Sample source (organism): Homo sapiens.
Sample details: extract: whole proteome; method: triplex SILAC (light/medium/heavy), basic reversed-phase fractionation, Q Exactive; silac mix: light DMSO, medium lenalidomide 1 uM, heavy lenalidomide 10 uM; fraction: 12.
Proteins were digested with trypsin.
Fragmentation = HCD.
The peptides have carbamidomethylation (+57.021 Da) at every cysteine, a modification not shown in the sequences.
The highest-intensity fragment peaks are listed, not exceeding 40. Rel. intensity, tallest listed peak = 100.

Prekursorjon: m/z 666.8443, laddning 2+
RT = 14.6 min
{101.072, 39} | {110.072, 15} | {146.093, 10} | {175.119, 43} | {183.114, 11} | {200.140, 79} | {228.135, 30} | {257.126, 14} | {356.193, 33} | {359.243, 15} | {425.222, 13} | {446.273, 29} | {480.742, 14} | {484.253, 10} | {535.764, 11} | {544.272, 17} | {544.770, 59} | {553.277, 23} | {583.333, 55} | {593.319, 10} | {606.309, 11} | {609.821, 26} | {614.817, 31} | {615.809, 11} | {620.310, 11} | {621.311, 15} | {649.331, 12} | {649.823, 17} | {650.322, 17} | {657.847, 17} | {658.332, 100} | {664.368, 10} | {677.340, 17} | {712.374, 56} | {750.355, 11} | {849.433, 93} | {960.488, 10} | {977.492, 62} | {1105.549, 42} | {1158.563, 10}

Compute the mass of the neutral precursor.
1331.674 Da. Working: subtract the proton mass 1.00728 from the m/z, then multiply by 2.

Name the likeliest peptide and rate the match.
NLQQHEHSALR
Match confidence: 99%
Alternative assignments: none in contention

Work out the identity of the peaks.
p-17^2 658.33 | y7 849.43 | a2 200.14 | y8 977.49 | y9-17^2 544.77 | y6 712.37 | y5 583.33 | y1 175.12 | y9 1105.55 | imm. Q 101.07 | b3 356.19 | b2 228.14 | y4 446.27 | y10^2 609.82 | y9^2 553.28 | y9-18^2 544.27 | imm. H 110.07 | b5 621.31 | y3 359.24 | int QQ 257.13 | y7^2 425.22 | b6 750.36 | b10 1158.56 | a5 593.32 | b4 484.25